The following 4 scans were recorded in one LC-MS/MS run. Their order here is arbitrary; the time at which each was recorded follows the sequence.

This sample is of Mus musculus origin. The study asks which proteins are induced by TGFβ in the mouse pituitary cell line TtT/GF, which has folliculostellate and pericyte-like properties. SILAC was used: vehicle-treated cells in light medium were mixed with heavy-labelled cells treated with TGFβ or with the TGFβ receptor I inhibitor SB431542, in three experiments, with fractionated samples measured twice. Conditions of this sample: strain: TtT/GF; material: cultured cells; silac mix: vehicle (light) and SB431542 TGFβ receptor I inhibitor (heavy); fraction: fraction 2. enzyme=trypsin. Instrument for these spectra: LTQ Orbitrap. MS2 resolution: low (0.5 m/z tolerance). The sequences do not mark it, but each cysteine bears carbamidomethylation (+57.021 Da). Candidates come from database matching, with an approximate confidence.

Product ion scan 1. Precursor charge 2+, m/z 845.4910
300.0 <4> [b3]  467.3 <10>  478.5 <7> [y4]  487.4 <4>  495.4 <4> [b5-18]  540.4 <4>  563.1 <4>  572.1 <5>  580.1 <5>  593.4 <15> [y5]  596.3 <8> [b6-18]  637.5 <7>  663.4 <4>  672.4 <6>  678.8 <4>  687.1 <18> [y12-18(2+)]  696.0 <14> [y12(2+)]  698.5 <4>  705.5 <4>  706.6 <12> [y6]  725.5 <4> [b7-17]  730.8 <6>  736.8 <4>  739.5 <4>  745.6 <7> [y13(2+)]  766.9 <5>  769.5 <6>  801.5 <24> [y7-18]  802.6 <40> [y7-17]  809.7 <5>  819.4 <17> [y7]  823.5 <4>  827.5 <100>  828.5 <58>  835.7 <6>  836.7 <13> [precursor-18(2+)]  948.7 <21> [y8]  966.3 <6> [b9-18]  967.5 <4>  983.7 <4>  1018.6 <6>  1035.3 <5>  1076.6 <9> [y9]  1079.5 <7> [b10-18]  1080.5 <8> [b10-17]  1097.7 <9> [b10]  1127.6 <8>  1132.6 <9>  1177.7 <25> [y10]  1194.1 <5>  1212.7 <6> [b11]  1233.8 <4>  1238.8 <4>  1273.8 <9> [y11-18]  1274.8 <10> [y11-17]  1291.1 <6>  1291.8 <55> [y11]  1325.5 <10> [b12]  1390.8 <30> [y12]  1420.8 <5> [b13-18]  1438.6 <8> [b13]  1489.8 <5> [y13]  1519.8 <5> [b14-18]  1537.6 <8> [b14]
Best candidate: EAVVNTQELLDLLVK(+6)
Posterior probability: 99%
Recorded at 100.8 min

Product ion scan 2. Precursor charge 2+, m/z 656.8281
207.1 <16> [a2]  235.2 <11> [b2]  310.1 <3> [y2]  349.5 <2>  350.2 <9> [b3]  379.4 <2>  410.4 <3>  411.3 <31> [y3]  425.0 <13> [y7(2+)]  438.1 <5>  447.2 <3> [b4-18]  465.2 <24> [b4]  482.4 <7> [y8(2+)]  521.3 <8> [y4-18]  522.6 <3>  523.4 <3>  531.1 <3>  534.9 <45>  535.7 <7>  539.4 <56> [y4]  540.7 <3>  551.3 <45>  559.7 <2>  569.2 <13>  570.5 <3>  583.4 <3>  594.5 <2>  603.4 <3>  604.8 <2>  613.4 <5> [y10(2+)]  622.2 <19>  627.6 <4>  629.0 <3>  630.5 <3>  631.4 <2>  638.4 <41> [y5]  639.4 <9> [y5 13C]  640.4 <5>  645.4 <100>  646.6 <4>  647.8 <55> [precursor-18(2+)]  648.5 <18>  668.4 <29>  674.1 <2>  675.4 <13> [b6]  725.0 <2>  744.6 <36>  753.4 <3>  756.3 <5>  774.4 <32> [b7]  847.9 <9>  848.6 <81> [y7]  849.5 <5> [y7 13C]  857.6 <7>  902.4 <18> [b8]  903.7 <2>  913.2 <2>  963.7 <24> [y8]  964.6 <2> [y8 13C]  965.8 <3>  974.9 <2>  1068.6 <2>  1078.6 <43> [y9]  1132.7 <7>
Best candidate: SFDDPIVQTER(+6)
Posterior probability: 99%
Recorded at 46.0 min

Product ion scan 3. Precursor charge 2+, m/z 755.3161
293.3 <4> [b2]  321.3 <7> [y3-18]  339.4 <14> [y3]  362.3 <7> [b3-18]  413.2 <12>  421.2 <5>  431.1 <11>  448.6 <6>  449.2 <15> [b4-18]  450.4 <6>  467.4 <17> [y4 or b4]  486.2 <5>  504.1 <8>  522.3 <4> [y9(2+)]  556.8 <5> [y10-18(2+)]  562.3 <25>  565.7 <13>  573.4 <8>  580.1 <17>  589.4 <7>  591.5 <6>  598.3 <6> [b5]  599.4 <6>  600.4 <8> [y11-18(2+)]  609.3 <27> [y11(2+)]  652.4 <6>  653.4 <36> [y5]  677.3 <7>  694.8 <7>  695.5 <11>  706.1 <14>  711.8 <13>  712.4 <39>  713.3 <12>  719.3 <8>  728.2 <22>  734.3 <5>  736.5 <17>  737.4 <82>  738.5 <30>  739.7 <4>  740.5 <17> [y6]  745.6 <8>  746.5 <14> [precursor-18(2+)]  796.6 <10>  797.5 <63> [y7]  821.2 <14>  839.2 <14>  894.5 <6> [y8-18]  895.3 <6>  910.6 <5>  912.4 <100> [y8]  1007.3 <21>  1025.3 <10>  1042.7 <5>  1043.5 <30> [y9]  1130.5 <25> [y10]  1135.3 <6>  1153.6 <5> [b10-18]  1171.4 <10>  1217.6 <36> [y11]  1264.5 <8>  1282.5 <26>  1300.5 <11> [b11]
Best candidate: EYSSMDGSWQEGK(+6)
Posterior probability: 99%
Recorded at 38.2 min

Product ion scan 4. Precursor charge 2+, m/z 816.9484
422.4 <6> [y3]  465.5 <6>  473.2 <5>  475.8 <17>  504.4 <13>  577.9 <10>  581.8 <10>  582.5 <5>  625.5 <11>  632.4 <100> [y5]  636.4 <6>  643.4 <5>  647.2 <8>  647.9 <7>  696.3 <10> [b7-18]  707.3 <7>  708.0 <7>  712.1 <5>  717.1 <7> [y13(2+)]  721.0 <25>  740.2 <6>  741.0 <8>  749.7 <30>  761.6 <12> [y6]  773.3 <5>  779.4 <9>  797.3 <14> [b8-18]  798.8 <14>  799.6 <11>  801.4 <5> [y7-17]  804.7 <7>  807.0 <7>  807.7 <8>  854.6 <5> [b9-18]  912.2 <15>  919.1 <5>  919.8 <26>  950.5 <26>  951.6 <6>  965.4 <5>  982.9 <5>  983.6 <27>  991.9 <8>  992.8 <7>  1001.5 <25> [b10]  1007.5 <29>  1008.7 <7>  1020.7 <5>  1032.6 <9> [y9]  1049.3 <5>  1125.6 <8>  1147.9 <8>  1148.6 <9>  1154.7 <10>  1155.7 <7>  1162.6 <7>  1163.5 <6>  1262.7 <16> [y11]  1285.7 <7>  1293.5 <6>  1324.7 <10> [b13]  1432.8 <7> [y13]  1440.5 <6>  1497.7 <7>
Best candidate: TVGIDDLTGEPLIQR(+6)
Posterior probability: 99%
Recorded at 70.0 min